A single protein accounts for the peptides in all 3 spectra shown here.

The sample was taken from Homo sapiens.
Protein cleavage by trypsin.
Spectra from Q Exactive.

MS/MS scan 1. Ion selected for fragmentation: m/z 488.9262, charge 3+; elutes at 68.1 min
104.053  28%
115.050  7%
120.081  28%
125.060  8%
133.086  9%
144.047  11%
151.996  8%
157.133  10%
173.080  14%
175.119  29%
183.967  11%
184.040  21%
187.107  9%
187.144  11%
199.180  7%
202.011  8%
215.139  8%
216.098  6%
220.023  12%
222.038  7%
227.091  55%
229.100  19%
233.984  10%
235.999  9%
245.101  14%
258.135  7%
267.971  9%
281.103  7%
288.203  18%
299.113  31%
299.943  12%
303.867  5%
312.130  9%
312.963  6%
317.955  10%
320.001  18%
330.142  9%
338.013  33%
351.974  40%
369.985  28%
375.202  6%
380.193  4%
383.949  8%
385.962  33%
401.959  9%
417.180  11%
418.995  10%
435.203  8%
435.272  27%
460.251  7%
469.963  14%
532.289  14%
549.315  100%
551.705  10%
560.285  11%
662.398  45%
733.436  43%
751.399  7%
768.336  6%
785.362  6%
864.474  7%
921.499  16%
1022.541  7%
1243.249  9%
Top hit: GGNTLTGMALNFIR
Match confidence: 99%
Identified fragments: 175.119 (y1), 288.203 (y2), 435.272 (y3), 549.315 (y4), 662.398 (y5), 733.436 (y6), 864.474 (y7), 921.499 (y8), 1022.541 (y9), 115.050 (b2), 330.142 (b4), 532.289 (y4-NH3), 312.130 (b4-H2O), 785.362 (b9-H2O), 375.202 (internal-LNF), 104.053 (imm M), 120.081 (imm F)

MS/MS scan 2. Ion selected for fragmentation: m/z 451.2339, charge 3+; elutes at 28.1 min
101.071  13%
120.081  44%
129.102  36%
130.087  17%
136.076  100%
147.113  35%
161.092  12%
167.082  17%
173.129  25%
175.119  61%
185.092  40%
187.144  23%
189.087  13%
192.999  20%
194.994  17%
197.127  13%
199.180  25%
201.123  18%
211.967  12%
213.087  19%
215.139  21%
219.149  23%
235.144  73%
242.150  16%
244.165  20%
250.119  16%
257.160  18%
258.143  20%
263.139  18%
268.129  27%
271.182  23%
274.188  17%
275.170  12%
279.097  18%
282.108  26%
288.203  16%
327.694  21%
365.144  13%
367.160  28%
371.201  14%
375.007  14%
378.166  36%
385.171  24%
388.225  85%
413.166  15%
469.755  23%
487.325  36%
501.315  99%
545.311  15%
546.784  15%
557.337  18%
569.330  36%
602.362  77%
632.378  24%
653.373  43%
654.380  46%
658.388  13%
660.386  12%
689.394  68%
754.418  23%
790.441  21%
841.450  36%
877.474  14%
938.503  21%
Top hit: VYDPSTSTLNVR
Match confidence: 99%
Identified fragments: 175.119 (y1), 274.188 (y2), 501.315 (y4), 602.362 (y5), 689.394 (y6), 790.441 (y7), 877.474 (y8), 263.139 (b2), 378.166 (b3), 257.160 (y2-NH3), 371.201 (y3-NH3), 235.144 (a2), 136.076 (imm Y)

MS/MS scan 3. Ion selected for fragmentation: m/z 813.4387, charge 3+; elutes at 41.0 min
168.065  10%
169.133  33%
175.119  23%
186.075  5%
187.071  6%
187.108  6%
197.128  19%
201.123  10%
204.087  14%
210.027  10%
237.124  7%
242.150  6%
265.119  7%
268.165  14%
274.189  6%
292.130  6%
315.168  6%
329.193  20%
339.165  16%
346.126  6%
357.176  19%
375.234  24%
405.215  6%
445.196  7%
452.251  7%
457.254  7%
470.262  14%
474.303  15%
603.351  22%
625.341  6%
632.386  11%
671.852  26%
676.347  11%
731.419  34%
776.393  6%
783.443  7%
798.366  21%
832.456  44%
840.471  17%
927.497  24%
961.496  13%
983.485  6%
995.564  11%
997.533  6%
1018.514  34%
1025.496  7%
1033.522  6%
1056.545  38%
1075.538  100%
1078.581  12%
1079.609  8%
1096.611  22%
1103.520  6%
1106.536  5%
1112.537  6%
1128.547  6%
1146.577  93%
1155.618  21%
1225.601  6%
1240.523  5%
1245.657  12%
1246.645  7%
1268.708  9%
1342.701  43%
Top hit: VKQYLVTYTPVAGGETQEVTVR
Match confidence: 99%
Identified fragments: 175.119 (y1), 274.189 (y2), 375.234 (y3), 474.303 (y4), 603.351 (y5), 731.419 (y6), 832.456 (y7), 961.496 (y8), 1018.514 (y9), 1075.538 (y10), 1146.577 (y11), 1245.657 (y12), 1342.701 (y13), 671.852 (y13++), 632.386 (b5), 995.564 (b8), 1096.611 (b9), 1128.547 (y11-H2O), 1033.522 (y19-NH3++), 1078.581 (b9-H2O), 169.133 (internal-PV-CO), 187.071 (internal-GE), 197.128 (internal-PV), 201.123 (internal-VT), 237.124 (internal-TY-CO), 265.119 (internal-TY), 268.165 (internal-PVA), 292.130 (internal-QY), 339.165 (internal-QEV-H2O), 357.176 (internal-QEV), 405.215 (internal-QYL)

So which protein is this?
Collagen alpha-1(XII) chain (COL12A1, Q99715).